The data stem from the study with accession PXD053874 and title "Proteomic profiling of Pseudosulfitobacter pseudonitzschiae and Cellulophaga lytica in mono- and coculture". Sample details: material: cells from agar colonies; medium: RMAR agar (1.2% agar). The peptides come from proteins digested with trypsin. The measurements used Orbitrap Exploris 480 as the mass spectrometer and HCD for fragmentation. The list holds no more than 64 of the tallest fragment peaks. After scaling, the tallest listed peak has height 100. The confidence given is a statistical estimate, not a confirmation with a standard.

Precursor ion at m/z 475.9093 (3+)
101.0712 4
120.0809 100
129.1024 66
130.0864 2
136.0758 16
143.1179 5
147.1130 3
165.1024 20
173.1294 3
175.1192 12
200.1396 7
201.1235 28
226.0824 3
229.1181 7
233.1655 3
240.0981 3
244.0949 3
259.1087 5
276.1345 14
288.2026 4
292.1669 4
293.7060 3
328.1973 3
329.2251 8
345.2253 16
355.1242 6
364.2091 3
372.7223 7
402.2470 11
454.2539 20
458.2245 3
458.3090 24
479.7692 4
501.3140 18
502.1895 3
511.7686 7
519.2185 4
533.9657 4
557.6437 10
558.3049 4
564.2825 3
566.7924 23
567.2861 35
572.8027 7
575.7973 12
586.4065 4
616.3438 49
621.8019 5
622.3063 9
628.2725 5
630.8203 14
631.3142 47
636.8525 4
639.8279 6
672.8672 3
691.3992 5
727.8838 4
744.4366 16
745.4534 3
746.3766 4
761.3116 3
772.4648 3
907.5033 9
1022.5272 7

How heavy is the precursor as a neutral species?
The value is 1424.706 Da, the product of (m/z − 1.00728) and 3.

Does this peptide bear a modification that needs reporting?
No.

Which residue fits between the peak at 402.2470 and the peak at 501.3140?
The gap is 99.0670, which matches valine (V), residue mass 99.0684.

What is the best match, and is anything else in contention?
FQQDYKDVNIR 99%

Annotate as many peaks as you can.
{"Q immonium": 101.0712, "F immonium": 120.0809, "Y immonium": 136.0758, "y1+": 175.1192, "QD internal": 244.0949, "b2-NH3+": 259.1087, "b2+": 276.1345, "y2+": 288.2026, "YK internal": 292.1669, "y6-NH3++": 364.2091, "y6++": 372.7223, "y3+": 402.2470, "y7++": 454.2539, "y4+": 501.3140, "b4-NH3+": 502.1895, "y8++": 511.7686, "b4+": 519.2185, "y9-H2O++": 566.7924, "y9-NH3++": 567.2861, "y9++": 575.7973, "y5+": 616.3438, "y10-H2O++": 630.8203, "y10-NH3++": 631.3142, "y10++": 639.8279, "y6+": 744.4366, "y7+": 907.5033, "y8+": 1022.5272}

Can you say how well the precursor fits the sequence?
+0.9 ppm, based on a calculated m/z of 475.9089.

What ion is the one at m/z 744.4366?
The m/z 744.4366 peak is y6+, meaning the last 6 residues (KDVNIR), charge 1+.